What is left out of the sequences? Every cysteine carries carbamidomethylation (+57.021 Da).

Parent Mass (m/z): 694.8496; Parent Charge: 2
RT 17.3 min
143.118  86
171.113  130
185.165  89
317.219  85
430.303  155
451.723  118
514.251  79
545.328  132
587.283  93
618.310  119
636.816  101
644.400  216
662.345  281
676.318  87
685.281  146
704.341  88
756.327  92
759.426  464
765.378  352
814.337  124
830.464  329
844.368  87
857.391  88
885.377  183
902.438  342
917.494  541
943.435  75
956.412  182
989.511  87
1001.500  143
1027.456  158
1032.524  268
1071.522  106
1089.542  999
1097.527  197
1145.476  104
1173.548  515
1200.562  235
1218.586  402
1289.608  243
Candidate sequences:
1) VAEGDSADVDLAVK (prob. 0.99)
PTMs: none
Molecular formula: C58H97N15O24
Theoretical neutral mass: 1387.6831 Da
Intensity explained: 47%
Bond coverage: 10 of 13
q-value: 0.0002
Residues the ladder does not order: V1-A2, A12-K14
Ion assignments: {"143.12": "a2", "171.11": "b2", "317.22": "y3", "430.30": "y4", "545.33": "y5", "644.40": "y6", "759.43": "y7", "830.46": "y8", "844.37": "b9", "917.49": "y9", "1032.52": "y10", "1089.54": "y11", "1218.59": "y12"}

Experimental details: The material is from Polytomella sp. SAG 198.80. Digestion protease: trypsin. The instrument used was Q Exactive HF.